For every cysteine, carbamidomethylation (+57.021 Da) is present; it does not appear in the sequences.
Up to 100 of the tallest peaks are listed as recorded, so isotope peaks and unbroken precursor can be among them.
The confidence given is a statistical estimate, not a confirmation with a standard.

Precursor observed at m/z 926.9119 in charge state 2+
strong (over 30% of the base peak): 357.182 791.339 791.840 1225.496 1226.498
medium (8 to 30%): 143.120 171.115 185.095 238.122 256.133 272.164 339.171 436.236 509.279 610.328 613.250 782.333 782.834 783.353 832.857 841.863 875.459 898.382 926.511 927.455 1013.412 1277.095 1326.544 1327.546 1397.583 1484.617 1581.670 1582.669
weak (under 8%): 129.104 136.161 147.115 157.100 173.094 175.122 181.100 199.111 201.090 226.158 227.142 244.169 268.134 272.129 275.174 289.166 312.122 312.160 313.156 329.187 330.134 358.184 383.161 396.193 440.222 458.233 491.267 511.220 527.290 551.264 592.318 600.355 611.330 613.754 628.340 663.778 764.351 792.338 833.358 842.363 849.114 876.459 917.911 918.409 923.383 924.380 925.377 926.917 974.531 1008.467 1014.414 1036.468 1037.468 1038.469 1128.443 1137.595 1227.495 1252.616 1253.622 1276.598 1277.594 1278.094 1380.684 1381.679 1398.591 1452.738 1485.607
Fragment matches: y1 +R 175.12, y2 +N 289.17, y3 +F 436.24, y4 +D 551.26, y6 +TM 783.35, y7 +D 898.38, y8 +D 1013.41, y9 +D 1128.44, y10 +P 1225.50, y10^2 613.25, y11 +T 1326.54, y11^2 663.78, y12 +A 1397.58, y13 +S 1484.62, y14 +P 1581.67, y14^2 791.34, y15^2 +T 841.86, b2 +GL 171.12, b3 +T 272.16, b6 +PSA 527.29, b7 +T 628.34, y14-H2O^2 782.33, y15-H2O^2 832.86, b6-H2O 509.28, b7-H2O 610.33, a2 143.12, a3 244.17, p-H2O^2 917.91, p^2 926.92, internal PS-CO 157.10, internal AT 173.09, internal TP-H2O 181.10, internal PS 185.10, internal TP 199.11, internal PSA-H2O 238.12, internal PSA 256.13, internal TPSA 357.18, internal TPSA isotope 358.18, b7-H2O isotope 611.33, y10^2 isotope 613.75, y14-H2O^2 isotope 782.83, y14^2 isotope 791.84, y14^2 2nd isotope 792.34, y15-H2O^2 isotope 833.36, y15^2 isotope 842.36, p-H2O^2 isotope 918.41, y8 isotope 1014.41, y10 isotope 1226.50, y10 2nd isotope 1227.50, y11 isotope 1327.55, y12 isotope 1398.59, y14 isotope 1582.67
Sequences that fit: {"GLTPSATPDDDTMDFNR": 0.90}
Modifications: none
Molecular formula: C76H117N21O31S
Explained intensity: 72%
Stretches of unproven order: G1-L2, T12-M13
Looks chimeric with: EAEAAGADYVGESDLVQK/2 at m/z 926.44, with y1 147.12, b2 201.09, y2 275.17, b3 330.13, y8 875.46, y9 974.53, y10 1137.60, y11 1252.62, y13 1380.68

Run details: The proteins were cleaved with trypsin. Instrument: Q Exactive HF-X (fragmentation by HCD).